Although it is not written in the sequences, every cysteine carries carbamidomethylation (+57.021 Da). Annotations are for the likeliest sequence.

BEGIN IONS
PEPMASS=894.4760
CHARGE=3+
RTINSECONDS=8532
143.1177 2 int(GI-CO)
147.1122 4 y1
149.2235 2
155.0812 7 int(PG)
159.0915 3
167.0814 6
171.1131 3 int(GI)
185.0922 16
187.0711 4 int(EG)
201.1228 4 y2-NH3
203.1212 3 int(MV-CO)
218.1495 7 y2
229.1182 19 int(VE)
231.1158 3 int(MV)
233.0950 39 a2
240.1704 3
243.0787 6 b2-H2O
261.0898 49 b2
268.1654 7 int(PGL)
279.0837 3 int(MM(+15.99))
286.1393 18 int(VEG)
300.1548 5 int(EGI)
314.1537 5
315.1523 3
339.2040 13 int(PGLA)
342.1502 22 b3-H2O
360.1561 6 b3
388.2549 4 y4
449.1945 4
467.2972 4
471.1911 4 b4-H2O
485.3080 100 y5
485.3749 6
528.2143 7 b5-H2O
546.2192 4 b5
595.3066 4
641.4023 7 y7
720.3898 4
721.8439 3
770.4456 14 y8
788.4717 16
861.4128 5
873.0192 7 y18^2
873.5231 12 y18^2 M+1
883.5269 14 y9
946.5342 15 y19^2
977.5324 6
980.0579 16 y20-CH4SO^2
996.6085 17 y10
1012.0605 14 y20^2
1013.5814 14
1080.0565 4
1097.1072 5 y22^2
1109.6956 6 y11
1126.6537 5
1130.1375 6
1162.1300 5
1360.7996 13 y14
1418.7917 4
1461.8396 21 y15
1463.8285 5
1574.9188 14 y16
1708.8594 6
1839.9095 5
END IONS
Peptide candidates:
- EMVEGIMM(+15.99)GLLTGGHILLEGVPGLAK (prob. 95%)
Calculated mass: 2680.4002 Da | Precursor mass error: +2.2 ppm | Explained intensity: 78% | Neutral mass: 2680.406 Da | Stretches of unproven order: E1-M2, G9-L10, G13-H15, G20-V21, G23-L24

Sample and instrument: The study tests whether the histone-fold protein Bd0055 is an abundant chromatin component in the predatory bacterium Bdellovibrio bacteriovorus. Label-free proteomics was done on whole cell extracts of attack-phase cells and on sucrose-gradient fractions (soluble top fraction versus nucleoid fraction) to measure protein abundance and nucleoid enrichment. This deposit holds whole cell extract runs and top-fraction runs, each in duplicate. Conditions of this sample: organism: Bdellovibrio bacteriovorus; material: cells; extract: whole cell extract; method: Q Exactive, HCD, 120 min gradient. Digestion was done with trypsin. Acquired with HCD fragmentation.